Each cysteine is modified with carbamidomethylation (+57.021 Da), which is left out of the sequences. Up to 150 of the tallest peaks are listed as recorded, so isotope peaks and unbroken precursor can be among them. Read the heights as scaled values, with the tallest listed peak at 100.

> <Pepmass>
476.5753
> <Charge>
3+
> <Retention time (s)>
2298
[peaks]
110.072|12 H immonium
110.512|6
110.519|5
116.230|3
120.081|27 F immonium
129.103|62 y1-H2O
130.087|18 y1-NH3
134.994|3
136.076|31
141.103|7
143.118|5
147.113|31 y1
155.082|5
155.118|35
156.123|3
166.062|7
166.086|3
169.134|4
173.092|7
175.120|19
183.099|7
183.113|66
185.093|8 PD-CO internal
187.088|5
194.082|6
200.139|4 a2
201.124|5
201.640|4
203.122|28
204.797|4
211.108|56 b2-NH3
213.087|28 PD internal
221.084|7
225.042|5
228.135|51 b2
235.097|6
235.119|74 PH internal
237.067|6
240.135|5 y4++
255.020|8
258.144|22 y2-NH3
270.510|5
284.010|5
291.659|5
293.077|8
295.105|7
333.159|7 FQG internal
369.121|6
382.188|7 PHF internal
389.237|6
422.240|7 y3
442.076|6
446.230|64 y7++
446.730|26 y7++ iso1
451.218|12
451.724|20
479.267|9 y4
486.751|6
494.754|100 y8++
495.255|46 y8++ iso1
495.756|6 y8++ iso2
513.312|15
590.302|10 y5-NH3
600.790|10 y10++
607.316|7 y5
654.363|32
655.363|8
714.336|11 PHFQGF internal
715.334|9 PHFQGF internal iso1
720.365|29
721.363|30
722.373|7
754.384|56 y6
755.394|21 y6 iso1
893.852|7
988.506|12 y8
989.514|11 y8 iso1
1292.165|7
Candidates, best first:
* LNPDPHFQGFQK	very strong
PTMs: none
Formula: C66H94N18O18
Protein: Holliday junction recognition protein (HJURP, Q8NCD3)
Precursor neutral mass: 1426.704 Da
Stretches of unproven order: L1-N2, P3-D4, F10-Q11

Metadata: Organism of origin: Homo sapiens. Digestion of the proteins employed trypsin. MS/MS fragmentation: HCD.